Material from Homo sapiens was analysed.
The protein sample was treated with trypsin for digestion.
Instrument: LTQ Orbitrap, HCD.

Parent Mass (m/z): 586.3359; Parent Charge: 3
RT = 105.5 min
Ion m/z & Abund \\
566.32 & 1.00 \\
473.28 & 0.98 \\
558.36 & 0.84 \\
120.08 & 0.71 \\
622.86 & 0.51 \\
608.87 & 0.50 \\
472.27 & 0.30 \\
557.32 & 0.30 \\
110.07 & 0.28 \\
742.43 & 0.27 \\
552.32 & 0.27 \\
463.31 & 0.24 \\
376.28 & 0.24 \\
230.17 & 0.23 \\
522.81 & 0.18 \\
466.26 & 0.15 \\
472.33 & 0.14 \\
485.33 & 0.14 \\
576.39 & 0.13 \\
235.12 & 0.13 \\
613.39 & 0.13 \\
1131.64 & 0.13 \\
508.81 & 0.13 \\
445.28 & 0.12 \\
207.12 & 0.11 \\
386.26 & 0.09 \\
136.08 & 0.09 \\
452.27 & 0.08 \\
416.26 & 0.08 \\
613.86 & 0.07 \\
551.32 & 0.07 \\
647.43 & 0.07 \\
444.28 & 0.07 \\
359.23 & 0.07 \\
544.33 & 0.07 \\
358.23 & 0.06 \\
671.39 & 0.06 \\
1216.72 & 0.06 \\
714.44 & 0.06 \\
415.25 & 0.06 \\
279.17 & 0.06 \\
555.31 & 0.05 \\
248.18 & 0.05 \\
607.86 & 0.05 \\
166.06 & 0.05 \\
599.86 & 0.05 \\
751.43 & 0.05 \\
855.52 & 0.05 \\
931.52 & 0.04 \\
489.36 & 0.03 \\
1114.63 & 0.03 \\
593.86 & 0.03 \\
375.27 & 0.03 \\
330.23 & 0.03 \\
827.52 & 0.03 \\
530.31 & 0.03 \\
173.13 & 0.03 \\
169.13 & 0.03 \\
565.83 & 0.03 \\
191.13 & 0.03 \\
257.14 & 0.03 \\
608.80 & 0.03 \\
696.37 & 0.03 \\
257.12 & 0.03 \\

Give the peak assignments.
279.17 (y2 +FL); 931.52 (b6); 466.26 (b6++); 522.81 (b7++ +I); 1131.64 (b8 +S); 566.32 (b8++); 622.86 (b9++ +L); 671.39 (b10++ +P); 555.31 (b3-NH3); 751.43 (b5-NH3); 557.32 (b8-H2O++); 613.86 (b9-H2O++); 473.28 (internal-PVYI); 110.07 (immonium H); 120.08 (immonium F); 136.08 (immonium Y); 230.17 (cleaved tag)

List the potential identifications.
(+229.16)-EGRPVYISLPHFL
Match probability: 0.90

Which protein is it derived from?
Platelet glycoprotein 4 (CD36, P16671), residues 335 to 347.

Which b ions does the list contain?
b6, b7, b8, b9 and b10.

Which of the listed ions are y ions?
y2.